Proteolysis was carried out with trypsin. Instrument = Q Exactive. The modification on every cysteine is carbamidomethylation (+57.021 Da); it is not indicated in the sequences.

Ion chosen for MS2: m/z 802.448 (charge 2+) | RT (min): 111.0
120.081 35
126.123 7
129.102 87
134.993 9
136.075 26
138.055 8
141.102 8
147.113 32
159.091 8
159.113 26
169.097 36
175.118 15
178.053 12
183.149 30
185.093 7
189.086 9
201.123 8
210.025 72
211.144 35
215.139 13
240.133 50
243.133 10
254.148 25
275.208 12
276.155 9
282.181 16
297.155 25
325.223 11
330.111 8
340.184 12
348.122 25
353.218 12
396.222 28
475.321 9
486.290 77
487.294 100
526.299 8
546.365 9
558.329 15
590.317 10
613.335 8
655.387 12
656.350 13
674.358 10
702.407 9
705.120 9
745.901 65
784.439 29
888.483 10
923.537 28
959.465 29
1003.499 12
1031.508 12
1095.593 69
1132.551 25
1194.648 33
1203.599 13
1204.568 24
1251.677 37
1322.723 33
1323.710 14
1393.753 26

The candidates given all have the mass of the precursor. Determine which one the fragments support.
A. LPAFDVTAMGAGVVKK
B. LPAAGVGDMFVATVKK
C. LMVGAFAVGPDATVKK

Selected: B, LPAAGVGDMFVATVKK. b and y ions matched: 8 for A, 15 for B and 5 for C.

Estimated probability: 99%
Marked peaks:
129.102,y1-H2O+
1095.593,y10+
745.901,y15++
240.133,int(PAA)
1251.677,y12+
120.081,immonium F
211.144,b2+
1194.648,y11+
1322.723,y13+
147.113,y1+
183.149,a2+
959.465,b10+
923.537,y8+
396.222,int(PAAGV)
1393.753,y14+
297.155,int(PAAG)
282.181,b3+
353.218,b4+
275.208,y2+
325.223,a4+
546.365,y5+
475.321,y4+